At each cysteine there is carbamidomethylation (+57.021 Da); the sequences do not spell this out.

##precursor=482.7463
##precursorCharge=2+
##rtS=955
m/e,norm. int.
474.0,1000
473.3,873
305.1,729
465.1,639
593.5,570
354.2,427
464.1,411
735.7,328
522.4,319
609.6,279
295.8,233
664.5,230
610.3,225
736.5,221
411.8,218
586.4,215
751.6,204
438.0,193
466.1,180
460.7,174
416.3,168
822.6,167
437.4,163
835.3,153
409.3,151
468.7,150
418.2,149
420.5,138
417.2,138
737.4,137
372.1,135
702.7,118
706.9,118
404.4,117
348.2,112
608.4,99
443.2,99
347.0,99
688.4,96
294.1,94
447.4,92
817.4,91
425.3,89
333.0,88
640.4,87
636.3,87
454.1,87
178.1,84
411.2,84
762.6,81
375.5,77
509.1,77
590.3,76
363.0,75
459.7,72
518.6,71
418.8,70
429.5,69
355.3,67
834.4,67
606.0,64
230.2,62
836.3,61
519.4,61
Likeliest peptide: AAASAAFNGGK
Confidence: 99%
PTMs: none; Calculated mass: 963.4774 Da; Intensity explained: 30%; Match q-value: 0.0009; Order not fixed by the main ion series: N8-K11
Fragment matches: 333.0 is y7(2+), 354.2 is b5-H2O, 355.3 is b5-H2O M+1, 375.5 is y4, 411.8 is y9(2+), 425.3 is b6-H2O, 447.4 is y10(2+), 474.0 is prec-H2O(2+), 522.4 is y5, 590.3 is b7, 593.5 is y6, 664.5 is y7, 751.6 is y8, 822.6 is y9

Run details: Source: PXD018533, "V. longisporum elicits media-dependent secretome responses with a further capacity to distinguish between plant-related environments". The analysed material came from Verticillium longisporum. Conditions of this sample: strain: Vl43; material: culture supernatant (exoproteome); medium: simulated xylem medium; time: 4 days in test medium after 4 days pre-culture. The enzyme used for digestion was trypsin. Acquisition details: instrument LTQ Orbitrap Velos, fragmentation CID. MS2 resolution: low (0.5 m/z tolerance).